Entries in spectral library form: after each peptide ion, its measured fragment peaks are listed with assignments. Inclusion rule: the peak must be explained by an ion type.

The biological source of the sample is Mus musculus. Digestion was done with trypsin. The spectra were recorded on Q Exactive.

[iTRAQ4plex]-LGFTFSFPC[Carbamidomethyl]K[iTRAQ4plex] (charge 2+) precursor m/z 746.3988
120.08 35 (Imm-F), 145.11 48 (cleaved tag)
230.20 9 (a1), 258.19 15 (b1)
291.21 89 (y1), 434.29 25 (a3)
451.24 20 (y2), 462.29 17 (b3)
545.32 15 (b4-H2O), 548.30 100 (y3)
695.36 13 (y4), 779.43 12 (b6-H2O)
782.40 10 (y5), 797.43 8 (b6)
Reliability: very high, 99%

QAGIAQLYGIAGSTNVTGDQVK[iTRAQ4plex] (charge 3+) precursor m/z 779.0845
101.07 7 (a1), 129.07 8 (int AG)
136.08 33 (Imm-Y), 145.11 26 (cleaved tag)
183.08 8 (b2-NH3), 200.10 25 (b2)
216.10 17 (int TN), 239.11 7 (b3-H2O)
242.15 17 (int QL), 257.12 18 (b3)
291.21 100 (y1), 313.19 16 (int IAQ)
334.18 10 (int LYG), 352.20 7 (b4-H2O)
353.18 29 (b4-NH3), 370.21 10 (b4)
390.28 39 (y2), 402.16 7 (int TGDQ)
423.23 12 (b5-H2O), 424.22 21 (b5-NH3)
441.24 14 (b5), 500.33 13 (y3-H2O)
501.31 34 (y3-NH3), 518.34 30 (y3)
551.29 12 (b6-H2O), 552.28 11 (b6-NH3)
569.30 12 (b6), 633.37 14 (y4)
664.38 8 (b7-H2O), 665.36 16 (b7-NH3)
682.39 14 (b7), 690.39 61 (y5)
791.44 86 (y6), 884.46 20 (b9-H2O)
890.51 13 (y7), 902.47 18 (b9)
1004.55 12 (y8), 1249.65 10 (y11)
Reliability: very high, 99%

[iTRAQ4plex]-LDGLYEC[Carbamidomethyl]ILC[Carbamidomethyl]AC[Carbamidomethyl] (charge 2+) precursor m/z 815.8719
102.06 5 (Imm-E), 133.04 40 (Imm-C(cam))
136.08 23 (Imm-Y), 145.11 18 (cleaved tag)
179.05 97 (y1), 232.07 25 (y2-H2O)
246.13 14 (int C[Carbamidomethyl]I-CO), 250.09 45 (y2)
258.19 8 (b1), 274.12 15 (int C[Carbamidomethyl]I)
293.11 5 (int YE), 373.22 18 (b2)
392.11 7 (y3-H2O), 410.11 14 (y3)
430.24 32 (b3), 453.14 5 (int YEC[Carbamidomethyl])
515.33 55 (a4), 543.33 100 (b4)
678.39 16 (a5), 706.39 58 (b5)
807.44 8 (a6), 835.43 62 (b6)
967.47 20 (a7), 995.46 55 (b7)
1108.55 10 (b8)
Reliability: very high, 99%